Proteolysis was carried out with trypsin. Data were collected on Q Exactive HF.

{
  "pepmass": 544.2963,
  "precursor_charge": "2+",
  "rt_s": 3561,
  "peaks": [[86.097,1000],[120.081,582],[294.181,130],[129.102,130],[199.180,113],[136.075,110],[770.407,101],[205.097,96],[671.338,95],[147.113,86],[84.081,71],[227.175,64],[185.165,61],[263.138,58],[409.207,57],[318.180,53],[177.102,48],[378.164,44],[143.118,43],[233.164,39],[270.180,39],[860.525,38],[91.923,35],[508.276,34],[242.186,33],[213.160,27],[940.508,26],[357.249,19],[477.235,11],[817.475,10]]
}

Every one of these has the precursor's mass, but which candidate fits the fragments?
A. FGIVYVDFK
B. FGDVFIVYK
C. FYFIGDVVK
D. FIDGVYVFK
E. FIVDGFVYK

A, peptide FGIVYVDFK. The b and y ion matches total 9 for A, 3 for B, 2 for C, 3 for D and 2 for E.

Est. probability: 0.99
Identified fragments: Imm-L/I (86.097), Imm-F (120.081), y2 (294.181), y1-18 (129.102), Imm-Y (136.075), y6 (770.407), b2 (205.097), y5 (671.338), y1 (147.113), Imm-K-17 (84.081), int IV-28 (185.165), int VY (263.138), y3 (409.207), b3 (318.180), a2 (177.102), int YVD (378.164), int GIV (270.180), y4 (508.276), int IV (213.160), y8 (940.508), int VYVD (477.235)